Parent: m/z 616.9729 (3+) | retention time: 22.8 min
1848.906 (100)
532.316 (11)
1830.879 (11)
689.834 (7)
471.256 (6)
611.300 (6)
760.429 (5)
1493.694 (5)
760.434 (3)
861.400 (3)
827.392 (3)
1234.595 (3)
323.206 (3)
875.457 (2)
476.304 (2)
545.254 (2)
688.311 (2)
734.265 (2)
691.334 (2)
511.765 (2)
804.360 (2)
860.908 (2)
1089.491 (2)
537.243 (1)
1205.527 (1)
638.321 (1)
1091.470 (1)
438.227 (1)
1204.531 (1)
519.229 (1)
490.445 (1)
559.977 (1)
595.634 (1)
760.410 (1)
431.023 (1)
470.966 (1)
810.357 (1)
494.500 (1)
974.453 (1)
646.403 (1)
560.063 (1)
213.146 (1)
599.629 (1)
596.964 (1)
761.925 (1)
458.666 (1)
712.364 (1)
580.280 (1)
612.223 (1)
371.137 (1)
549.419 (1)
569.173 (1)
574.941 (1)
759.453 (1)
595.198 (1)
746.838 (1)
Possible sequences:
1) KLNDPSGDFDN[+0.9840]LGATKR	0.99
Mods: deamidation on N11
Chemical formula: C78H125N23O29
Mass error: -2.4 ppm
Explained intensity: 74%
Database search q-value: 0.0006
From protein: TonB-dependent receptor (CCNA_01859, A0A0H3C8C8)
Residues: 515-531
Annotation: 532.316 = y5; 323.206 = y6^2; 760.429 = y7; 875.457 = y8; 438.227 = y8^2; 511.765 = y9^2; 689.834 = y13^2; 1493.694 = y14; 804.360 = y15^2; 860.908 = y16^2; 471.256 = b4; 712.364 = b7; 827.392 = b8; 974.453 = b9; 1089.491 = b10; 545.254 = b10^2; 1204.531 = b11; 638.321 = b6-17; 810.357 = b8-17; 611.300 = prec-17^3; 1848.906 = prec; 1205.527 = b11 13C

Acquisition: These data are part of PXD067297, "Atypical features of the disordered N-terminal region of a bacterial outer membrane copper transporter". This one is from Caulobacter vibrioides NA1000. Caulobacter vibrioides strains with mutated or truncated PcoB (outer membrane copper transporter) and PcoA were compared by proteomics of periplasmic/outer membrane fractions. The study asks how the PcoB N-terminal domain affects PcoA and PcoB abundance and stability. Conditions of this sample: strain: NA1000; medium: PYE. Digestion: trypsin. Spectra were acquired on timsTOF Pro.